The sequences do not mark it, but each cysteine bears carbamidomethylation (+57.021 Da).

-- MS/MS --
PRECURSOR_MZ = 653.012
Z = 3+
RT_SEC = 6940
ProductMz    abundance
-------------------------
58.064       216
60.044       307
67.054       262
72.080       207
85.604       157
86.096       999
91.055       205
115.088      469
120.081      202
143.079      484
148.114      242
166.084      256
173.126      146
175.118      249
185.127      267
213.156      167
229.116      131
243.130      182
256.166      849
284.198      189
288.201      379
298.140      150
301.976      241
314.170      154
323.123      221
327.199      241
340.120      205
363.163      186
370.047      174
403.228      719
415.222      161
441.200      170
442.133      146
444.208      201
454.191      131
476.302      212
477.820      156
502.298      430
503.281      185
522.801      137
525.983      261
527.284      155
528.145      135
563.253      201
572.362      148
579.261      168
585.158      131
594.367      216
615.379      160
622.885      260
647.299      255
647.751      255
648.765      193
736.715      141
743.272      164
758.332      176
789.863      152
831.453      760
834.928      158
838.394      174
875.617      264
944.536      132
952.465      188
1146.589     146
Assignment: [Carbamyl]-VLAENAGLDSIDTLVDLR
Confidence in the match: very likely, 85%
Alternatives: none in contention
Mods: carbamylation on the N-terminus; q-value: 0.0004; Precursor neutral mass: 1956.014 Da
Matched peaks: {"60.044": "imm. S", "72.080": "imm. V", "86.096": "imm. L/I", "115.088": "a1", "143.079": "b1", "175.118": "y1", "256.166": "b2", "288.201": "y2", "314.170": "internal LAE", "327.199": "b3", "403.228": "y3", "502.298": "y4", "615.379": "y5", "831.453": "y7", "944.536": "y8", "1146.589": "y10"}

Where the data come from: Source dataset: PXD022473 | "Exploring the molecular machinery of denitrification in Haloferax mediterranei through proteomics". The biological material was derived from Haloferax mediterranei ATCC 33500. Membrane pellet solubilised with Triton X-100, enriched by DEAE-Sepharose then Q-Sepharose; TCA precipitation, reduction, alkylation, trypsin in-solution digestion, C18 desalting; Agilent 1290 LC with AdvanceBio peptide mapping column, 6550 QTOF, positive ESI, Auto MS/MS top 20. Recorded for this sample: strain: R-4 (ATCC 33500); material: membrane fraction (detergent micelles); genotype: wild type; treatment: anaerobic with 50 mM nitrate (denitrifying); time: 6 days anaerobic incubation; medium: 20% salt water with 0.5% yeast extract; extract: Triton X-100 solubilised membrane proteins; method: reversed-phase peptide LC, positive ESI QTOF, Auto MS/MS. Proteins were subjected to digestion with trypsin. Note that fragmentation was by CID.